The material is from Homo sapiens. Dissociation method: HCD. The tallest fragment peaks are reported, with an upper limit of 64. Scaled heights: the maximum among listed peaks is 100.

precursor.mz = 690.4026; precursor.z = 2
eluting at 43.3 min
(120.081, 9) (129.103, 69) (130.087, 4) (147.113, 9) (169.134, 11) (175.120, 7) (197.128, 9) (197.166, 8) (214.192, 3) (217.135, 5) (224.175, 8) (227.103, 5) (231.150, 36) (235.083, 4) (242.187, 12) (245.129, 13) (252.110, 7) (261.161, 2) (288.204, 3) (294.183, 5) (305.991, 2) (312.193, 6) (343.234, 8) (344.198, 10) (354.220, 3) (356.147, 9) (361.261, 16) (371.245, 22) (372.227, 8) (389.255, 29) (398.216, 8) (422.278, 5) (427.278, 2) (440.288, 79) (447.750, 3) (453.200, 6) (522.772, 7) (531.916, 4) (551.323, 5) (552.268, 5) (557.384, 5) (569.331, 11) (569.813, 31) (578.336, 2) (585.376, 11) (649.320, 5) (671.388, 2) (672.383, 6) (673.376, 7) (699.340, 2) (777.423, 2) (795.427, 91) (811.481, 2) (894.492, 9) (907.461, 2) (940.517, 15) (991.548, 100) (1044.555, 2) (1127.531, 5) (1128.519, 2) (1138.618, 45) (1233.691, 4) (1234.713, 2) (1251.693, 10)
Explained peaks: y1 147.113 | y3 343.234 | y4 440.288 | y5 569.331 | y7 795.427 | y7(2+) 398.216 | y8 894.492 | y8(2+) 447.750 | y9 991.548 | y10 1138.618 | y10(2+) 569.813 | y11 1251.693 | b2 242.187 | b3 389.255 | b5 585.376 | b8 940.517 | b11 1233.691 | y1-H2O 129.103 | y1-NH3 130.087 | y4-H2O 422.278 | y5-H2O 551.323 | y7-H2O 777.423 | b2-H2O 224.175 | b3-H2O 371.245 | b3-NH3 372.227 | a2 214.192 | a3 361.261 | a5 557.384 | internal PV-CO 169.134 | internal PV 197.128 | internal FP-CO 217.135 | internal PE 227.103 | internal FP 245.129 | internal IF 261.161 | internal PVP 294.183 | internal FPV 344.198 | internal PEE 356.147 | internal PEEP 453.200 | internal PVPEE 552.268 | internal PVPEEP 649.320 | F immonium 120.081
Best match: KIFPVPEEPPVK [near certain]
Formula: C67H106N14O17; Error: +3.3 ppm; Explained intensity: 85%; Protein's organism: Homo sapiens; Observed mass: 1378.791 Da; Stretches of unproven order: P6-E7, P10-V11